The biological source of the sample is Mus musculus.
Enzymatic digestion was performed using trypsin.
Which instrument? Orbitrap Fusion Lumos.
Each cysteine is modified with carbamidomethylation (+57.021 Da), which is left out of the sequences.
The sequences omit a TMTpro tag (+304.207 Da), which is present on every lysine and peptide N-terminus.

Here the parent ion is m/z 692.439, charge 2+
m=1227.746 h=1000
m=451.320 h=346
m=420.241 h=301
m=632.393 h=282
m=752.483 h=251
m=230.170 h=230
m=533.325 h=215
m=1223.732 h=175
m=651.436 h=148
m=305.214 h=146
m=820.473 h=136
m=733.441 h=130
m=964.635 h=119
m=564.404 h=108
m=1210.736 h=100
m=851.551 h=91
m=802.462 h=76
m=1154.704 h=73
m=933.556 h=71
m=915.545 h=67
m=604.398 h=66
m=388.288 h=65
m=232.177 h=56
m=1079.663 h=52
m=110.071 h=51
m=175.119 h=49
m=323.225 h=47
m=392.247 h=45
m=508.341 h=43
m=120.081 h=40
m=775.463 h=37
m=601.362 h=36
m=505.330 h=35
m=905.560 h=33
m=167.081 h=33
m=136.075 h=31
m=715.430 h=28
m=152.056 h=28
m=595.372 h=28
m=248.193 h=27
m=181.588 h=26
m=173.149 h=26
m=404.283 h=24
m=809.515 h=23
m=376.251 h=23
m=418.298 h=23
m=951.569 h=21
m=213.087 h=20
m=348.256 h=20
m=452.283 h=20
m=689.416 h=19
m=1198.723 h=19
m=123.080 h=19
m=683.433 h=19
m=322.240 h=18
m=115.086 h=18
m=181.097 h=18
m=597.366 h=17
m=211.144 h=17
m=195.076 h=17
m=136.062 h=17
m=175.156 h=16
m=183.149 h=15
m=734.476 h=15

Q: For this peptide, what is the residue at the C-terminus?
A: Lysine, symbol K.

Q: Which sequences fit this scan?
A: DLVTSLK
Certainty: 99%
Alternative assignments: none

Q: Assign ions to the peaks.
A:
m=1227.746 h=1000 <?>
m=451.320 h=346 <y1>
m=420.241 h=301 <b1>
m=632.393 h=282 <b3>
m=752.483 h=251 <y4>
m=230.170 h=230 <?>
m=533.325 h=215 <b2>
m=1223.732 h=175 <?>
m=651.436 h=148 <y3>
m=305.214 h=146 <tag ion>
m=820.473 h=136 <b5>
m=733.441 h=130 <b4>
m=964.635 h=119 <y6>
m=564.404 h=108 <y2>
m=1210.736 h=100 <?>
m=851.551 h=91 <y5>
m=802.462 h=76 <b5-H2O>
m=1154.704 h=73 <?>
m=933.556 h=71 <b6>
m=915.545 h=67 <b6-H2O>
m=604.398 h=66 <a3>
m=388.288 h=65 <?>
m=232.177 h=56 <?>
m=1079.663 h=52 <?>
m=110.071 h=51 <?>
m=175.119 h=49 <?>
m=323.225 h=47 <?>
m=392.247 h=45 <a1>
m=508.341 h=43 <?>
m=120.081 h=40 <?>
m=775.463 h=37 <?>
m=601.362 h=36 <?>
m=505.330 h=35 <a2>
m=905.560 h=33 <a6>
m=167.081 h=33 <?>
m=136.075 h=31 <?>
m=715.430 h=28 <b4-H2O>
m=152.056 h=28 <?>
m=595.372 h=28 <?>
m=248.193 h=27 <?>
m=181.588 h=26 <?>
m=173.149 h=26 <?>
m=404.283 h=24 <?>
m=809.515 h=23 <?>
m=376.251 h=23 <?>
m=418.298 h=23 <?>
m=951.569 h=21 <?>
m=213.087 h=20 <?>
m=348.256 h=20 <?>
m=452.283 h=20 <?>
m=689.416 h=19 <?>
m=1198.723 h=19 <?>
m=123.080 h=19 <?>
m=683.433 h=19 <prec-H2O++>
m=322.240 h=18 <?>
m=115.086 h=18 <?>
m=181.097 h=18 <?>
m=597.366 h=17 <?>
m=211.144 h=17 <?>
m=195.076 h=17 <?>
m=136.062 h=17 <?>
m=175.156 h=16 <?>
m=183.149 h=15 <?>
m=734.476 h=15 <y4-H2O>

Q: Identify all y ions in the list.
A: y1, y2, y3, y4, y5 and y6.

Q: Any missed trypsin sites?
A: It has none.

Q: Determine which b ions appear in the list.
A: b1, b2, b3, b4, b5 and b6.

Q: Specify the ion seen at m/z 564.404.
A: m/z 564.404 is due to y2, that is, the last 2 residues (LK), charge 1+.